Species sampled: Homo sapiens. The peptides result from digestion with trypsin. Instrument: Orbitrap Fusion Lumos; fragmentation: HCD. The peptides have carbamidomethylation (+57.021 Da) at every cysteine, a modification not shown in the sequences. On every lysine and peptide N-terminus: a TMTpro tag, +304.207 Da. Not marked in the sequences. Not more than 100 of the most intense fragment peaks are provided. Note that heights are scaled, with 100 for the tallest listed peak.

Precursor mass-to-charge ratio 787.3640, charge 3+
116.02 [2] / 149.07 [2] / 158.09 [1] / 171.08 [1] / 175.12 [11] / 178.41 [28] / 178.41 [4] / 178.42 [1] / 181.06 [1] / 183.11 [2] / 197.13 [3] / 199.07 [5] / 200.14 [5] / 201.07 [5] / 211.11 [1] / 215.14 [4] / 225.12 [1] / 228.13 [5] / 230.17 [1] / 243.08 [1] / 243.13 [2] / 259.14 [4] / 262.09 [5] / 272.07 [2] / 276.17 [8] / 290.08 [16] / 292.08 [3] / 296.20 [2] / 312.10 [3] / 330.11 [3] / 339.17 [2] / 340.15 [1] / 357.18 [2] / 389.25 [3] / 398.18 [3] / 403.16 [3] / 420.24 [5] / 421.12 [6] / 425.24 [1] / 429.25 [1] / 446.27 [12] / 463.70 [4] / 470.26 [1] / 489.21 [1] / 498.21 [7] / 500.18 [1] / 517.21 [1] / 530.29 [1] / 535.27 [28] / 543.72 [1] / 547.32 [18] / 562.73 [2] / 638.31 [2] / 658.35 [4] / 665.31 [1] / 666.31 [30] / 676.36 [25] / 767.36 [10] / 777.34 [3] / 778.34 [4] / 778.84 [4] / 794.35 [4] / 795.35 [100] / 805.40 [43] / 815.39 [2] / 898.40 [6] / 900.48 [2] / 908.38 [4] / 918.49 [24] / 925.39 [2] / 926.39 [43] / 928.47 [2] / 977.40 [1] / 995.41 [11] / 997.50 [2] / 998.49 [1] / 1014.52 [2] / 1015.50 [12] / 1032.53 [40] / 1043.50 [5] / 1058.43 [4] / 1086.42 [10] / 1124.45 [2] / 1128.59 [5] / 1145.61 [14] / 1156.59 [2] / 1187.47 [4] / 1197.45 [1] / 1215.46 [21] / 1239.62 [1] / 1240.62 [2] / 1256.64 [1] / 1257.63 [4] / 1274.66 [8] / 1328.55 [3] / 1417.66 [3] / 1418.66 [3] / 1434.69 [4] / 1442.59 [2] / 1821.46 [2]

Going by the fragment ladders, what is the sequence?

Neutral precursor mass: 2359.070 Da, from m/z 787.3640 at charge 3+.

In the y series, reading runs from the C-terminus and begins at water plus a proton (19.018):
y1 175.12: +156.10 = R
y2 276.17: +101.05 = T
y3 389.25: +113.08 = L/I
y4 446.27: +57.02 = G
y5 547.32: +101.05 = T
y6 676.36: +129.04 = E
y7 805.40: +129.04 = E
y8 918.49: +113.09 = L/I
y9 1032.53: +114.04 = N
y10 1145.61: +113.08 = L/I
y11 1274.66: +129.05 = E
y12 1434.69: +160.03 = C(+57.02)
MH+ - last y ion: 925.39 = a gap, left open

b ions: N-terminus first, starting mass one proton (1.007):
b1 420.24: +419.23 = D with the terminal +304.21
b2 535.27: +115.03 = D
b3 666.31: +131.04 = M
b4 795.35: +129.04 = E
b5 926.39: +131.04 = M
b6 1086.42: +160.03 = C(+57.02)
b7 1215.46: +129.04 = E
b8 1328.55: +113.09 = L/I
b9 1442.59: +114.04 = N

The match is DDMEMCELNLEETGLTR (calculated mass 2359.067 Da). The steps do not tell L from I, so the letters chosen there are not shown by the ladders.

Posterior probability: 0.99
Peak labels: 158.09 is y1-NH3, 175.12 is y1, 197.13 is internal LT-H2O, 200.14 is internal LN-CO, 215.14 is internal LT, 225.12 is internal EL-H2O, 228.13 is internal LN, 243.13 is internal EL, 259.14 is y2-NH3, 262.09 is internal CE-CO, 272.07 is internal CE-H2O, 276.17 is y2, 290.08 is internal CE, 292.08 is internal MC, 339.17 is internal ELN-H2O, 357.18 is internal ELN, 389.25 is y3, 403.16 is internal CEL, 420.24 is b1, 421.12 is internal EMC, 429.25 is y4-NH3, 446.27 is y4, 470.26 is internal ELNL, 517.21 is internal CELN, 530.29 is y5-NH3, 535.27 is b2, 547.32 is y5, 638.31 is a3, 658.35 is y6-H2O, 666.31 is b3, 676.36 is y6, 767.36 is a4, 777.34 is b4-H2O, 795.35 is b4, 805.40 is y7, 898.40 is a5, 900.48 is y8-H2O, 908.38 is b5-H2O, 918.49 is y8, 926.39 is b5, 1014.52 is y9-H2O, 1015.50 is y9-NH3, 1032.53 is y9, 1058.43 is a6, 1086.42 is b6, 1128.59 is y10-NH3, 1145.61 is y10, 1187.47 is a7, 1197.45 is b7-H2O, 1215.46 is b7, 1256.64 is y11-H2O, 1257.63 is y11-NH3, 1274.66 is y11, 1328.55 is b8, 1417.66 is y12-NH3, 1418.66 is y12-NH3 isotope, 1434.69 is y12, 1442.59 is b9